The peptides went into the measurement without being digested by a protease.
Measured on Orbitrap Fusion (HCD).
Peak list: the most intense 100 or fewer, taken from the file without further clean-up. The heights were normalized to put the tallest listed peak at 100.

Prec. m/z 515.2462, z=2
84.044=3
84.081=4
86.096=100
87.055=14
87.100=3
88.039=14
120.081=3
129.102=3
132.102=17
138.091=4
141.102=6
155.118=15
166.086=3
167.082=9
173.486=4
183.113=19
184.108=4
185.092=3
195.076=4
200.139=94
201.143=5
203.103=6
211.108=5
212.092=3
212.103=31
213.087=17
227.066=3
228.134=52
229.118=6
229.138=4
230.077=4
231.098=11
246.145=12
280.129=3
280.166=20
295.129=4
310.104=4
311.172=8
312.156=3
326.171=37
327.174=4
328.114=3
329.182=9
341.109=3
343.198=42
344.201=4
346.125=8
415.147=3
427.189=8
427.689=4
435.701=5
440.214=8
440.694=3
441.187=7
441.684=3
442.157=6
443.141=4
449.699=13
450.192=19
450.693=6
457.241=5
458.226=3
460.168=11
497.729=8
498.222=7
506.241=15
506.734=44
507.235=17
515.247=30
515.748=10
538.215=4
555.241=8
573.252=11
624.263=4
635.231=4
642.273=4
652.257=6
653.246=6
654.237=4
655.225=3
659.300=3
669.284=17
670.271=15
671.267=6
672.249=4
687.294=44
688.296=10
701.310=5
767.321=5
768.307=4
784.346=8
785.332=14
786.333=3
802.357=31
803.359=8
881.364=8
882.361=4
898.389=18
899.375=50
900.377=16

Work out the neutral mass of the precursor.
Using (m/z − 1.00728) × 2, the mass is 1028.478 Da.

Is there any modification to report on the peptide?
Nope.

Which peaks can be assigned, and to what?
y1 +L: 132.10
y2 +N: 246.15
y3 +P: 343.20
y4 +N: 457.24
y6 +ED: 701.31
y7 +T: 802.36
b2 +NL: 228.13
b3 +T: 329.18
b4 +E: 458.23
b5 +D: 573.25
b6 +N: 687.29
b7 +P: 784.35
b8 +N: 898.39
y2-NH3: 229.12
y3-NH3: 326.17
y7-NH3: 785.33
b2-NH3: 211.11
b3-H2O: 311.17
b3-NH3: 312.16
b4-H2O: 440.21
b5-H2O: 555.24
b6-H2O: 669.28
b6-NH3: 670.27
b7-NH3: 767.32
b8-NH3: 881.36
a1: 87.06
a2: 200.14
a6: 659.30
precursor-H2O++: 506.24
precursor-NH3++: 506.73
precursor++: 515.25
int. NP-CO: 184.11
int. TE-CO: 203.10
int. NP: 212.10
int. TE-H2O: 213.09
int. DN: 230.08
int. TE: 231.10
int. TED-H2O: 328.11
int. TED: 346.13
int. TEDN: 460.17
immonium E-H2O: 84.04
immonium L/I: 86.10
immonium D: 88.04
immonium L/I isotope: 87.10
a2 isotope: 201.14
b2 isotope: 229.14
y3-NH3 isotope: 327.17
y3 isotope: 344.20
precursor-NH3++ isotope: 507.24
precursor++ isotope: 515.75
b6 isotope: 688.30
y7-NH3 isotope: 786.33
y7 isotope: 803.36
b8-NH3 isotope: 882.36

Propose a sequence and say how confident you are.
NLTEDNPNL (0.99)

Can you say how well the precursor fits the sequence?
By calculation the m/z is 515.2460, which means an error of +0.4 ppm.

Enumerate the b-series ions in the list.
b2, b3, b4, b5, b6, b7 and b8.